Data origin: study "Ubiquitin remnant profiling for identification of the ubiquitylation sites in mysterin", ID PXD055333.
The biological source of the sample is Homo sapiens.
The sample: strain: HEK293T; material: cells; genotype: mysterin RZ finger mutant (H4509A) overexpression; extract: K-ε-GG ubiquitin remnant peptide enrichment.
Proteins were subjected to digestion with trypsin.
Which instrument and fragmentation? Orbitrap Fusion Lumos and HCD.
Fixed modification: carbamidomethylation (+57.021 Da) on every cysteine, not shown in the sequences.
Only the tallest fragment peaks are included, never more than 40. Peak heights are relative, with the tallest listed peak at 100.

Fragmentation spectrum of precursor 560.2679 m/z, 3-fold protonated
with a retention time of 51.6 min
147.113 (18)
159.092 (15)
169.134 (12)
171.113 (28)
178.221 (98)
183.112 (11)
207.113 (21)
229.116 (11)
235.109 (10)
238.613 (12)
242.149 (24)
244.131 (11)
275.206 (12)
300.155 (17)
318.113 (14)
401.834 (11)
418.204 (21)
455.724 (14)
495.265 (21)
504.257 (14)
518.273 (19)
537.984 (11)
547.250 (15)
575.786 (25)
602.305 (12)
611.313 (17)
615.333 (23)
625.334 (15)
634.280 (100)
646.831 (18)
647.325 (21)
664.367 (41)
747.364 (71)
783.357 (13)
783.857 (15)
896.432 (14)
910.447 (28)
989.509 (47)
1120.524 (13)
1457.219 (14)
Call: LQGEMMK(+114.04)LSEENR, near certain
Molecular formula: C67H115N21O25S2; Precursor error: +0.3 ppm; Matched intensity: 36%; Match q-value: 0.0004; Measured neutral mass: 1677.782 Da; Residues whose order the peaks leave open: G3-M5, E11-R13
Fragment assignments:
147.113 (18) = ?
159.092 (15) = ?
169.134 (12) = ?
171.113 (28) = ?
178.221 (98) = ?
183.112 (11) = ?
207.113 (21) = ?
229.116 (11) = ?
235.109 (10) = ?
238.613 (12) = ?
242.149 (24) = b2
244.131 (11) = ?
275.206 (12) = ?
300.155 (17) = ?
318.113 (14) = internal GEM
401.834 (11) = ?
418.204 (21) = y3
455.724 (14) = ?
495.265 (21) = ?
504.257 (14) = ?
518.273 (19) = ?
537.984 (11) = ?
547.250 (15) = y4
575.786 (25) = ?
602.305 (12) = ?
611.313 (17) = ?
615.333 (23) = ?
625.334 (15) = ?
634.280 (100) = y5
646.831 (18) = ?
647.325 (21) = ?
664.367 (41) = ?
747.364 (71) = y6
783.357 (13) = y12(2+)
783.857 (15) = y12(2+) iso1
896.432 (14) = ?
910.447 (28) = ?
989.509 (47) = y7
1120.524 (13) = y8
1457.219 (14) = ?